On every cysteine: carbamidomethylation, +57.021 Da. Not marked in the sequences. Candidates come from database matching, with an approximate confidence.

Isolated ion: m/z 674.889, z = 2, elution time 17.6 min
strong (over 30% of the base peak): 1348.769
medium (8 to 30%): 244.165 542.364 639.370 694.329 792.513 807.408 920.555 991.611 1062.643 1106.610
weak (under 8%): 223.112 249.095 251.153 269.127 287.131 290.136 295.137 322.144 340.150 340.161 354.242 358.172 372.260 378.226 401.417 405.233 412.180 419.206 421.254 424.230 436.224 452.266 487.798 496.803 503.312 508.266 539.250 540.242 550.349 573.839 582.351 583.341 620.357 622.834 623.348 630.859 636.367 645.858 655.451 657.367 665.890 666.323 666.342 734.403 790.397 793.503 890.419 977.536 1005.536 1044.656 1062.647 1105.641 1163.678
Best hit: ANTAAQHLGLKPK (prob. 99%)
Modifications: none | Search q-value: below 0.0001 | Protein match: Exopolyphosphatase (ppx1, A0A0H3C928) | Organism: Caulobacter vibrioides | Residues the ladder does not order: G9-L10, P12-K13
Peak annotations: {"244.165": "y2 +PK", "372.260": "y3 +K", "542.364": "y5 +GL", "655.451": "y6 +L", "792.513": "y7 +H", "920.555": "y8 +Q", "991.611": "y9 +A", "1062.643": "y10 +A", "1163.678": "y11 +T", "582.351": "y11^2+", "639.370": "y12^2+ +N", "287.131": "b3 +ANT", "358.172": "b4 +A", "694.329": "b7 +AQH", "807.408": "b8 +L", "452.266": "y8-NH3^2+", "487.798": "y9-NH3^2+", "573.839": "y11-NH3^2+", "630.859": "y12-NH3^2+", "269.127": "b3-H2O", "340.161": "b4-H2O", "412.180": "b5-NH3", "539.250": "b6-H2O", "540.242": "b6-NH3", "790.397": "b8-NH3", "665.890": "parent-H2O^2+", "1348.769": "parent", "421.254": "HLGL internal"}

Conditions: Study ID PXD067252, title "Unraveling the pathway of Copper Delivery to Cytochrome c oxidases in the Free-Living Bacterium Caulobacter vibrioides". The sample was sourced from Caulobacter vibrioides NA1000. Experimental condition: strain: NA1000; material: whole cells. Enzyme used for proteolysis: trypsin. The instrument in this experiment was timsTOF Pro.